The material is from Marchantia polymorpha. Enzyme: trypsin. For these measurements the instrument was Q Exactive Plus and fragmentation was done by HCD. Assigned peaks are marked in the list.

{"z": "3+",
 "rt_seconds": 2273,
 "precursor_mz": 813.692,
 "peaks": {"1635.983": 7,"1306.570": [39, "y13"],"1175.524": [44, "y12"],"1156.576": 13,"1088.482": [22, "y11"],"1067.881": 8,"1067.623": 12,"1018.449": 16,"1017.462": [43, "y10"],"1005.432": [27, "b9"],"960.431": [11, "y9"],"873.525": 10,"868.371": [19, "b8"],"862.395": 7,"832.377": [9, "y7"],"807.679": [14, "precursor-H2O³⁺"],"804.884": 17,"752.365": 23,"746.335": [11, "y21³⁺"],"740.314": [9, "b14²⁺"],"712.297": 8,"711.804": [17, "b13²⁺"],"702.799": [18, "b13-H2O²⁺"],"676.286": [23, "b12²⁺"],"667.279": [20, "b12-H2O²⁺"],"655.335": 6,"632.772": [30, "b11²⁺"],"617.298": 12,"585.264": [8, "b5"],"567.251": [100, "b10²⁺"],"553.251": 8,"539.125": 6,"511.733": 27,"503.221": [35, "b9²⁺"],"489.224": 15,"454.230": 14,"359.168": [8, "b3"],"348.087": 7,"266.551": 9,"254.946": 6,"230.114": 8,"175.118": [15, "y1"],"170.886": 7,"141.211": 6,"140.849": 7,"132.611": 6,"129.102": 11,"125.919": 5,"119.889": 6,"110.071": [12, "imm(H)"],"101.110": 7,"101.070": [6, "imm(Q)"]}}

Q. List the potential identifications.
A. SDRPEGPEHQMSAGGADDNEALR
Chance of being right: 0.99
Runners-up: none close